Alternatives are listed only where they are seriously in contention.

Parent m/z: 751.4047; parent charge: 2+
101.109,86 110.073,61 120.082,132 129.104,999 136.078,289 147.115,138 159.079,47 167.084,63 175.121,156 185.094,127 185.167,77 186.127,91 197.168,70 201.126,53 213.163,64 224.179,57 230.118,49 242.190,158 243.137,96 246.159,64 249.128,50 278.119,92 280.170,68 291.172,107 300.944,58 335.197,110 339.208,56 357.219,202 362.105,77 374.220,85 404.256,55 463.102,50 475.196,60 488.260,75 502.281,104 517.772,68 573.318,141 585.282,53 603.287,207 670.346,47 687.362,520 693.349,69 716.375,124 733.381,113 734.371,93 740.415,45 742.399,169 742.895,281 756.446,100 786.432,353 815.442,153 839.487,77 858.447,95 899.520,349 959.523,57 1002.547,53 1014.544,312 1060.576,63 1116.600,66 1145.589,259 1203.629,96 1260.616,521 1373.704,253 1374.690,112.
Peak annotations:
mz,ion
175.121,y1+
246.159,y2+
374.220,y3+
502.281,y4+
573.318,y5+
687.362,y6+
786.432,y7+
899.520,y8+
1014.544,y9+
1145.589,y10+
1260.616,y11+
1373.704,y12+
242.190,b2+
357.219,b3+
488.260,b4+
603.287,b5+
716.375,b6+
815.442,b7+
224.179,b2-H2O+
339.208,b3-H2O+
585.282,b5-H2O+
101.109,a1+
742.399,precursor-H2O++
742.895,precursor-NH3++
185.167,internal LV-CO
213.163,internal LV
362.105,internal DMD
475.196,internal LDMD
Candidate: KLDMDLVNAQQAR
ID confidence: near certain
Calculated mass: 1500.7719 Da | Bond coverage: 12 of 12 | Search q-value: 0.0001 | Protein's organism: Brochothrix thermosphacta | Order not shown by the fragments: none

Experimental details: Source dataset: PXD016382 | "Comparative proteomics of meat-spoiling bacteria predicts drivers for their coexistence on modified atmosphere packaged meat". Cells lysed in 8 M urea by bead beating, reduced (DTT), alkylated (chloroacetamide), trypsin digested, desalted; nanoLC C18 50 min gradient on Q Exactive HF-X, DDA, HCD, positive mode, label-free quantification. The sample: material: bacterial cells; medium: meat simulation medium; time: exponential growth phase. Protease used: trypsin. Instrument = Q Exactive HF-X; fragmentation = HCD.